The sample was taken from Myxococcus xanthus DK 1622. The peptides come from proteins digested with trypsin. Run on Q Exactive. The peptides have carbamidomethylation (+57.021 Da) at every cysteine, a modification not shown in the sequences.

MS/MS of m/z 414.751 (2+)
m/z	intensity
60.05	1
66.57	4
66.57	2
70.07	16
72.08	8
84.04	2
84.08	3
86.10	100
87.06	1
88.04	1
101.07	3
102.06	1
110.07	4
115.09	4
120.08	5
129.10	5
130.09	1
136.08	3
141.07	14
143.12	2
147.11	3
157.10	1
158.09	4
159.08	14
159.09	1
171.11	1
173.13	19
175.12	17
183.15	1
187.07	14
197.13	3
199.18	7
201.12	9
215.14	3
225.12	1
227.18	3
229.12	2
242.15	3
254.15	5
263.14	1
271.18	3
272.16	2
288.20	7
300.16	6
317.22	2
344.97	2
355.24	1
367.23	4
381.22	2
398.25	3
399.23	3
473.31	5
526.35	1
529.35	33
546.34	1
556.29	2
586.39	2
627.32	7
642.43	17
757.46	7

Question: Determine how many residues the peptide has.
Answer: 7 residues.

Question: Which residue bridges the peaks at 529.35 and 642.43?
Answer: Spacing 113.08 -> leucine or isoleucine (L/I), residue mass 113.08.

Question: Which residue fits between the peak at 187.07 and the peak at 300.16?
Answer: Here the gap is 113.09, a match for leucine or isoleucine (L/I) with its residue mass of 113.08.

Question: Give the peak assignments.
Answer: {"175.12": "y(1)", "288.20": "y(2)", "529.35": "y(4)", "642.43": "y(5)", "757.46": "y(6)", "187.07": "b(2)", "300.16": "b(3)", "158.09": "y(1)-NH3", "271.18": "y(2)-NH3", "398.25": "y(3)-H2O", "399.23": "y(3)-NH3", "159.08": "a(2)", "272.16": "a(3)", "199.18": "internal LL-CO", "201.12": "internal DL-CO", "227.18": "internal LL", "229.12": "internal DL", "242.15": "internal LQ", "355.24": "internal LLQ", "84.04": "imm. Q-NH3", "86.10": "imm. L/I", "88.04": "imm. D", "101.07": "imm. Q"}

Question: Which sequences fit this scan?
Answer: ADLLQLR [98%]

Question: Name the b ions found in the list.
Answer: b2 and b3.

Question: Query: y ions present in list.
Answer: y1, y2, y4, y5 and y6.

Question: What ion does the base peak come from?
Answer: Ion: imm. L/I. m/z: 86.10. Corresponds to the immonium ion of leucine or isoleucine.